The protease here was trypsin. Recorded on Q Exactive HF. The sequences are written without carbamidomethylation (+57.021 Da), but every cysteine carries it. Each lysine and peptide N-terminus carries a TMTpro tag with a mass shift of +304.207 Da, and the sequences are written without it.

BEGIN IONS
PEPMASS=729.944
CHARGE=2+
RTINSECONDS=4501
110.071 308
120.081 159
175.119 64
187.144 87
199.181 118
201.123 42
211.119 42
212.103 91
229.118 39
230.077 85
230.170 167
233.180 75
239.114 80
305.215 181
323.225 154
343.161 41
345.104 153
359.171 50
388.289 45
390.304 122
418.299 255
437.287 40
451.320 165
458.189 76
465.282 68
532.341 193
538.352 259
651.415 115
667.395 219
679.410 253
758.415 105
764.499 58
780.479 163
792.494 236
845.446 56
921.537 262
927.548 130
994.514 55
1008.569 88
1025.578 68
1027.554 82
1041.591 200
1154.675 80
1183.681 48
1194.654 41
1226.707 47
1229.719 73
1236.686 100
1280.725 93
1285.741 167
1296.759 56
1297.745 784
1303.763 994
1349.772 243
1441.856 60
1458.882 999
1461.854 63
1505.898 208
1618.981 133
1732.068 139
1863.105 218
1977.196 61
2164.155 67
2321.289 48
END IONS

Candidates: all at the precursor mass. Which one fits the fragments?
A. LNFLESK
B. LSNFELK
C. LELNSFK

Answer: A
Ion matches (b and y): 12 for A, 4 for B and 4 for C.

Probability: 0.99
Fragment matches: imm. F 120.081, tag ion 305.215, a1 390.304, b1 418.299, y1 451.320, b2 532.341, y2 538.352, a3 651.415, y3 667.395, b3 679.410, a4 764.499, y4 780.479, b4 792.494, b5 921.537, y5 927.548, b6 1008.569, y6 1041.591, precursor 1458.882